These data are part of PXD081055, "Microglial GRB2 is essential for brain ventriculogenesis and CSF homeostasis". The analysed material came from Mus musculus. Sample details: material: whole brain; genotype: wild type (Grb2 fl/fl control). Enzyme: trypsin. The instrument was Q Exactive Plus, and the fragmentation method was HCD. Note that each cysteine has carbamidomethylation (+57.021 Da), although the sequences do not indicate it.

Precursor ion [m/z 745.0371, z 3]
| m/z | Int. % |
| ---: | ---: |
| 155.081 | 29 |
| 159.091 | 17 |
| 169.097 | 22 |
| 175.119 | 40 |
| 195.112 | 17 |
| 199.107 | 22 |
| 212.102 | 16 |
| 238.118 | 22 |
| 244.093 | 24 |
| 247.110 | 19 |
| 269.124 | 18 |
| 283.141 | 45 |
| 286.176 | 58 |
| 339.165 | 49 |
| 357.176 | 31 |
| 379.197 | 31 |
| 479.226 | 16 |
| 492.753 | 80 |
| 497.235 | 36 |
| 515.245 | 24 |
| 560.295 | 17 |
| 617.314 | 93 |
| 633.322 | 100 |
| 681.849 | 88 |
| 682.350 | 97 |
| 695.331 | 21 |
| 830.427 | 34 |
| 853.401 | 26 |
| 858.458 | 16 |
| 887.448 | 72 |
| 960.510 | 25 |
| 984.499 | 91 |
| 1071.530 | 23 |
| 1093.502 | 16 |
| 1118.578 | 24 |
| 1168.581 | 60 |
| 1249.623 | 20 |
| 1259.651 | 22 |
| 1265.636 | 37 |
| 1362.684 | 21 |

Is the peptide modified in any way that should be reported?
No, none to report.

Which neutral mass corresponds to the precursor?
The neutral mass is 2232.089 Da, from (m/z − 1.00728) × 3.

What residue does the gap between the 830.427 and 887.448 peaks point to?
The difference is 57.021, which corresponds to glycine (G), residue mass 57.021.

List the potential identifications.
ASPTGTPGTTPPPSPGGGVGGAAWR
Certainty: 0.98

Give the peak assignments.
int PG	155.08
imm. W	159.09
y1	175.12
int PP	195.11
int PT	199.11
int PGG	212.10
b3-H2O	238.12
int PGGG	269.12
b4-H2O	339.17
b4	357.18
int PPPS	379.20
y11++	492.75
b6-H2O	497.24
b6	515.25
y5	560.30
y6	617.31
y14++	633.32
y15++	681.85
y15++ iso1	682.35
y9	830.43
b10-H2O	853.40
y10	887.45
y11	984.50
y12	1071.53
y13	1168.58
y14	1265.64
y15	1362.68

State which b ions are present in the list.
b4 and b6.

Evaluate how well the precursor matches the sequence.
Error in ppm: -1.3 (calculated m/z 745.0381).

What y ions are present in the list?
y1, y5, y6, y9, y10, y11, y12, y13, y14 and y15.